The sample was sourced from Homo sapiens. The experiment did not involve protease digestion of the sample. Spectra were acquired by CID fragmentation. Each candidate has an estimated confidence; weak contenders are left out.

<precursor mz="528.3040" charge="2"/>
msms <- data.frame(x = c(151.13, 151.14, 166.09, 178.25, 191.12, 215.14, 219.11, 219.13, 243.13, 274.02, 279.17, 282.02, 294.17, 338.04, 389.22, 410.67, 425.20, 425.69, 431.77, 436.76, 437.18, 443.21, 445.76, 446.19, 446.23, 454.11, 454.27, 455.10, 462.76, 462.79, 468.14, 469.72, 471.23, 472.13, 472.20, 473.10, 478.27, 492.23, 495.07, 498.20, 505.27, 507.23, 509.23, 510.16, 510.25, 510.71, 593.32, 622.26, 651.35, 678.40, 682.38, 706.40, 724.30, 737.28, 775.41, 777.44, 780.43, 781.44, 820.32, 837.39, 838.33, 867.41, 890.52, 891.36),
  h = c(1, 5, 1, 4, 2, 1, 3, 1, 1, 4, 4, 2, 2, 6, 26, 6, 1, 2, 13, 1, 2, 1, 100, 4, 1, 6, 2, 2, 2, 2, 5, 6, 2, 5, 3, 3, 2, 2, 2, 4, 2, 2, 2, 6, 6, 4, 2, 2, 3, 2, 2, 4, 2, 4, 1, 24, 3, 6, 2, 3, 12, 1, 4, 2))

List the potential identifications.
HREGLLAIF (confidence 99%)

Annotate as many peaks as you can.
y(1) at 166.09, y(2) at 279.17, b(2) at 294.17, b(5) at 593.32, b(6) at 706.40, b(7) at 777.44, b(7)^2 at 389.22, b(8) at 890.52, b(8)^2 at 445.76, b(8)-H2O^2 at 436.76

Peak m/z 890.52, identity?
It is b(8) at m/z 890.52: the first 8 residues (HREGLLAI), charge 1+.

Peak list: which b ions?
b2, b5, b6, b7 and b8.

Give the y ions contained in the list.
y1 and y2.